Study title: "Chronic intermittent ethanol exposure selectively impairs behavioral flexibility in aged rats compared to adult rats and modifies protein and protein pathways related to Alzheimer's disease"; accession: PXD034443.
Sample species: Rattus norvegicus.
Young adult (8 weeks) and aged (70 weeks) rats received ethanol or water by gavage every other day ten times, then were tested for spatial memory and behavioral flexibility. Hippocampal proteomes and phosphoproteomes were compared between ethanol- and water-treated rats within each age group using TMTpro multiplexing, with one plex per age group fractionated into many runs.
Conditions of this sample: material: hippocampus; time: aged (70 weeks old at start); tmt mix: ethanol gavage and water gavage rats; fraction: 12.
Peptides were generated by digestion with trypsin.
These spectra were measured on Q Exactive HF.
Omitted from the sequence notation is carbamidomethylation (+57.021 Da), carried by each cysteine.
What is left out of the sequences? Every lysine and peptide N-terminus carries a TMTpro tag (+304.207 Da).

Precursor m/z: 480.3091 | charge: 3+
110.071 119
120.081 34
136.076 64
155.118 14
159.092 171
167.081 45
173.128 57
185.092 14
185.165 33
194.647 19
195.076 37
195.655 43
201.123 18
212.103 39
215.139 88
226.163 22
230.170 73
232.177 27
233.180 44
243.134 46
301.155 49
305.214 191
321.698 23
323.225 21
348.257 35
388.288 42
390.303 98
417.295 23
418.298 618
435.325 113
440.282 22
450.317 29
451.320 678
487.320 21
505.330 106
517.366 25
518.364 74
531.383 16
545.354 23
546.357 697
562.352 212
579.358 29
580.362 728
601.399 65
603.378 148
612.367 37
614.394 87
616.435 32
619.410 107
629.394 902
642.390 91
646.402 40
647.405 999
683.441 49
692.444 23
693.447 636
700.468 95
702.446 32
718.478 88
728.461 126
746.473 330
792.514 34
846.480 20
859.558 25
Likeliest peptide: LQTVLEK, secure
Formula: C53[13C]14H117N11[15N]4O18 | Explained intensity: 77% | Backbone bonds with an ion: 6 of 6 | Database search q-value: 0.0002 | Protein: Alpha-parvin (Parva, Q9HB97) | Protein's organism: Rattus norvegicus | Observed mass: 1437.905 Da
Ion assignments:
451.320  y1
226.163  y1++
580.362  y2
693.447  y3
792.514  y4
418.298  b1
546.357  b2
647.405  b3
746.473  b4
859.558  b5
562.352  y2-H2O
629.394  b3-H2O
728.461  b4-H2O
390.303  a1
518.364  a2
619.410  a3
718.478  a4
173.128  internal-TV-CO
201.123  internal-TV
215.139  internal-LE-CO
243.134  internal-LE
305.214  tag ion